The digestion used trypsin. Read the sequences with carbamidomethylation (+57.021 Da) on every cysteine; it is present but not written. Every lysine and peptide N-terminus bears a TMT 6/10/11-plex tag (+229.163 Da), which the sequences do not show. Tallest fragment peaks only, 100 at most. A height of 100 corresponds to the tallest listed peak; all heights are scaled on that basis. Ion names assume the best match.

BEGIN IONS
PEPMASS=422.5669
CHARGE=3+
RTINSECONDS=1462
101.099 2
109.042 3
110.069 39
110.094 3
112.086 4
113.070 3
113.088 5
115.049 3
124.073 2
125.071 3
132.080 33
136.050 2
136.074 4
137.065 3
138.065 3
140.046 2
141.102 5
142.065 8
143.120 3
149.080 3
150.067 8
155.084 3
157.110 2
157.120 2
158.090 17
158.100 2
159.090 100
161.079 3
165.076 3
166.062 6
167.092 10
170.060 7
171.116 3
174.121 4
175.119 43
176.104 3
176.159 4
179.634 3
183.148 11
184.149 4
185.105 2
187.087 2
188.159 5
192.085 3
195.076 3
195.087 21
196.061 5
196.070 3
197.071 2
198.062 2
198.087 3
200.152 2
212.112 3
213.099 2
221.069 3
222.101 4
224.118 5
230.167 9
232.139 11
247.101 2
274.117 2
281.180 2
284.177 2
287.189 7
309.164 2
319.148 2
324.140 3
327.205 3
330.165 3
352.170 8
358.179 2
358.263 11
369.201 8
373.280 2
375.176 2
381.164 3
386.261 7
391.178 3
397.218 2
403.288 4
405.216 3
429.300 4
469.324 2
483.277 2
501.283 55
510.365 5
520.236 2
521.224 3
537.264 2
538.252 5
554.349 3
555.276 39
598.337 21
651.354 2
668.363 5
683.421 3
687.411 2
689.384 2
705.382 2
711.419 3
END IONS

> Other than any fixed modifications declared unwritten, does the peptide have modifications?
The answer is no.

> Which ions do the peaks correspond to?
immonium H: 110.069
immonium R-NH3: 112.086
y1-NH3: 158.090
immonium W: 159.090
internal HG-CO: 167.092
y1: 175.119
y3++: 185.105
internal HG: 195.087
y2: 232.139
b1: 287.189
y3-NH3: 352.170
a2: 358.263
y3: 369.201
internal WHG: 381.164
b2: 386.261
internal PIW: 397.218
b3-H2O: 483.277
b3: 501.283
y4-H2O: 537.264
y4-NH3: 538.252
y4: 555.276
b4: 598.337
y5: 668.363
a5: 683.421
b5: 711.419

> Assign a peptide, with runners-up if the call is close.
GVDPIWHGR, probability 0.99

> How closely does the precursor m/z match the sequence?
The deviation from the calculated m/z of 422.5699 is -7.2 ppm.